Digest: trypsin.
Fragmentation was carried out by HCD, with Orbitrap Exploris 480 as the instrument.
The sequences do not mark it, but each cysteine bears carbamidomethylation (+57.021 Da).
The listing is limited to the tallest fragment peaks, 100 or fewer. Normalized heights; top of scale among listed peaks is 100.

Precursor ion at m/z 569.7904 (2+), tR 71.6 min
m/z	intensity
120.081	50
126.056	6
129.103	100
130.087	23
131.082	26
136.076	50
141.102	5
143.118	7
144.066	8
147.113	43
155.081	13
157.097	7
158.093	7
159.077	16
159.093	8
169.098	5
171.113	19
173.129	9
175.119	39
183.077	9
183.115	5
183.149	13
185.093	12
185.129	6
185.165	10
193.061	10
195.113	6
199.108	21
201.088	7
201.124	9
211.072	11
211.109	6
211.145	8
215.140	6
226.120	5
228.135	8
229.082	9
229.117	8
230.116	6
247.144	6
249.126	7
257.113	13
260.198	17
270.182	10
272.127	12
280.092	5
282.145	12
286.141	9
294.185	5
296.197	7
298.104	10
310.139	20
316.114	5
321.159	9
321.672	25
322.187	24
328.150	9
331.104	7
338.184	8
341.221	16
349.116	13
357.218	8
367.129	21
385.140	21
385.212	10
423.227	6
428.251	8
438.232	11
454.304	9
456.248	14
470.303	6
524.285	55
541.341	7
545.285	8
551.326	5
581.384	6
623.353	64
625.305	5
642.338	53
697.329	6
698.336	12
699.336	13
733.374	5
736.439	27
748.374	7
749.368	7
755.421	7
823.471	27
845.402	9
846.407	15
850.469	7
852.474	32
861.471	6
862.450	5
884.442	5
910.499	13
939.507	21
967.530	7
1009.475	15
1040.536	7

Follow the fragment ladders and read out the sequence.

The 2+ precursor ion, m/z 569.7904, has neutral mass 1137.566 Da.

y ions read from the C-terminal end; the starting point is water plus a proton (19.018):
y1 175.119: +156.101 = R
y2 338.184: +163.065 = Y
y4 524.285: +186.101 = tentatively S + V, order unknown
y5 623.353: +99.068 = V
y6 736.439: +113.086 = L/I
y7 823.471: +87.032 = S
y8 910.499: +87.028 = S
y9 967.530: +57.031 = G
Gap between the last y ion and the whole peptide (MH+): 171.04 = a gap of unknown composition

Stepping through the b ions from the N-terminus, beginning from a proton (1.007):
b2 229.082: +228.075 = tentatively M + P, or N + N, order unknown
b3 316.114: +87.032 = S

These steps get as far as [gap 171.04]GSSLV[gap 186.101]YR, leaving the gaps open. L stands for leucine or isoleucine, which have the same mass.

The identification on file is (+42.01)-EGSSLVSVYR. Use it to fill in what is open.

Gap 171.04 -> (+42.01)-E (171.053)
Gap 186.101 -> SV (186.100)
Total: 1137.567 Da calculated, 1137.566 Da from the precursor.

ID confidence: fairly confident, 85%
Peak labels: y5 at 623.353, y4 at 524.285, imm(Y) at 136.076, y1 at 175.119, y7 at 823.471, y6 at 736.439, b4-H2O at 385.140, y8 at 910.499, b2-H2O at 211.072, b3-H2O at 298.104, b2 at 229.082, y2-NH3 at 321.159, y2 at 338.184, a1 at 144.066, y1-NH3 at 158.093, y9 at 967.530, a2 at 201.088, b3 at 316.114